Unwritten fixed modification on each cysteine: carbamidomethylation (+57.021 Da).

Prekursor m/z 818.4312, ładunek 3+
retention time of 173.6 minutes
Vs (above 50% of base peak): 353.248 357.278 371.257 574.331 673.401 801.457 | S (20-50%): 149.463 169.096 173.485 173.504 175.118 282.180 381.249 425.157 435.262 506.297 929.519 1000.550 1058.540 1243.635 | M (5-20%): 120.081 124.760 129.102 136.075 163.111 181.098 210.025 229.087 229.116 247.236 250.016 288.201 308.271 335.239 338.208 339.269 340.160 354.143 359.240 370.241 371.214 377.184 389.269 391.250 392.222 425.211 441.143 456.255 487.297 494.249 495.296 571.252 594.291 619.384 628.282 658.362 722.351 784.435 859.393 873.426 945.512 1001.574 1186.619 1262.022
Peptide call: (-17.03)-QLIPALVNYSQGGEAQQVSQAIR
Match confidence: 0.99
Close rivals: none
PTMs: cyclisation to pyroglutamate on the N-terminus
Monoisotopic mass: 2452.2710 Da
Error: +0.3 ppm
Explained intensity: 46%
Cleavages seen: 15 of 22
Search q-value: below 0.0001
Taxon: Mus musculus
Residues the ladder does not order: Q1-I3, V7-Q11, G13-E14
Annotation: 175.118: y1, 288.201: y2, 359.240: y3, 487.297: y4, 574.331: y5, 673.401: y6, 801.457: y7, 929.519: y8, 1000.550: y9, 1186.619: y11, 1243.635: y12, 1058.540: y20 2+, 338.208: b3, 435.262: b4, 506.297: b5, 619.384: b6, 784.435: y7-NH3, 392.222: y7-H2O 2+, 456.255: y8-H2O 2+, 282.180: internal-IPA, 377.184: internal-VNY, 381.249: internal-PALV, 495.296: internal-PALVN, 136.075: immonium Y

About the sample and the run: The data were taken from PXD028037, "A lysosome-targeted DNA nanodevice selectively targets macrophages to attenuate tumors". The sample was sourced from Mus musculus. The proteins were cleaved with trypsin. The spectra come from Orbitrap Fusion Lumos, and fragmentation was by HCD.